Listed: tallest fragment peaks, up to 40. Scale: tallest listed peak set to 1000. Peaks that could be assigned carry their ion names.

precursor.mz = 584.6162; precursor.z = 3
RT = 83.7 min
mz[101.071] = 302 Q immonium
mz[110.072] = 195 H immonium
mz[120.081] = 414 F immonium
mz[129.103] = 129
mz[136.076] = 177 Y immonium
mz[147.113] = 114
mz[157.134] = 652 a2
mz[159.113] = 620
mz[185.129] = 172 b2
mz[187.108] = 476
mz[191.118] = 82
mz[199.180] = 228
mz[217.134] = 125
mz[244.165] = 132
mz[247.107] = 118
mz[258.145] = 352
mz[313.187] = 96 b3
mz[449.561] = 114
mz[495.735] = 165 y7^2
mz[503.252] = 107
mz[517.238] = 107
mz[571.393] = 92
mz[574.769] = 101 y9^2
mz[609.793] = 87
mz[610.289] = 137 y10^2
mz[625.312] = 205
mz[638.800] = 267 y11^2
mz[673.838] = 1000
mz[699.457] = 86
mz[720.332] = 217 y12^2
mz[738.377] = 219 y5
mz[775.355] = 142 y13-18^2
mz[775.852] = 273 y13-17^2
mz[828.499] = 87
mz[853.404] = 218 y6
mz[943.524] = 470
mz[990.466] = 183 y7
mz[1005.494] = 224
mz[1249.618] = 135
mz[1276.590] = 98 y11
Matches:
1. AIQYGASAHDWMFRV, 0.99
Mods: none | Precursor error: +1.0 ppm | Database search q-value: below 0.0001 | Source protein: Branched-chain-amino-acid aminotransferase, mitochondrial (Bcat2, O35855) | Location: 379-393
Apparently also in the isolation window: LLDEQLAVLR (2+), giving 571.393: y5; 699.457: y6; 828.499: y7; 943.524: y8

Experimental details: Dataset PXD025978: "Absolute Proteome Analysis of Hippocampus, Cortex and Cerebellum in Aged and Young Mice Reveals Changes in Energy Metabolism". Sampled organism(s): Mus musculus. Sample conditions: strain: C57BL/10J; extract: SDS lysate, MED FASP LysC and trypsin digest. Digest: trypsin. The fragmentation method was HCD, and the measurements were made on Q Exactive HF.